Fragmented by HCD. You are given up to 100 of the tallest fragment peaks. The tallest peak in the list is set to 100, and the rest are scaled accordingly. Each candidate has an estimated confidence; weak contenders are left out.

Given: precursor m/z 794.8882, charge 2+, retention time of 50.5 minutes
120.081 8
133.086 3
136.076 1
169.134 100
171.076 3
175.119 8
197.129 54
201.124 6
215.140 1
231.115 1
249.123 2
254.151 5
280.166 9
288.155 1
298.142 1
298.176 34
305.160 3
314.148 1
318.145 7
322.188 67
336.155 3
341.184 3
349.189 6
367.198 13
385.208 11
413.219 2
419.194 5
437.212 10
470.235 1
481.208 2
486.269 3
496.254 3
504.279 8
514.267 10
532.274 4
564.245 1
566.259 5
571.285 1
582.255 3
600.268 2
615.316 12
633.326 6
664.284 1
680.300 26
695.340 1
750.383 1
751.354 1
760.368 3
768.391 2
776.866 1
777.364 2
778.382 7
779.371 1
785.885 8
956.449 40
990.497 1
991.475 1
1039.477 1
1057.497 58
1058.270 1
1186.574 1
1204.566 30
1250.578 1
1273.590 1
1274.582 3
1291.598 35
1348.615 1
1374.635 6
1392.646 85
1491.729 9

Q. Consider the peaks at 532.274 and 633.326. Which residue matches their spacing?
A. Gap 101.052: threonine (T), residue mass 101.048.

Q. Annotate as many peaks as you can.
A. y1 175.119, y2 322.188, y3 437.212, y4 566.259, y5 680.300, y7 956.449, y8 1057.497, y9 1204.566, y10 1291.598, y11 1392.646, b2 197.129, b3 298.176, b4 385.208, b5 532.274, b6 633.326, y2-NH3 305.160, y8-H2O 1039.477, y10-H2O 1273.590, y10-NH3 1274.582, y11-H2O 1374.635, b3-H2O 280.166, b4-H2O 367.198, b5-H2O 514.267, b6-H2O 615.316, b7-H2O 778.382, a2 169.134, a5 504.279, p-H2O++ 785.885, internal VT 201.124, internal FT-H2O 231.115, internal FT 249.123, internal VTS 288.155, internal TSF-H2O 318.145, internal TSF 336.155, imm(F) 120.081, imm(Y) 136.076

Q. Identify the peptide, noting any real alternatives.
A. PVTSFTYINEDFR
Probability: 0.99
Next best: -

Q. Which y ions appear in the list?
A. y1, y2, y3, y4, y5, y7, y8, y9, y10 and y11.

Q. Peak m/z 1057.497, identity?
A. m/z 1057.497 represents y8, namely the last 8 residues (TYINEDFR), charge 1+.

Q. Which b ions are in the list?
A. b2, b3, b4, b5 and b6.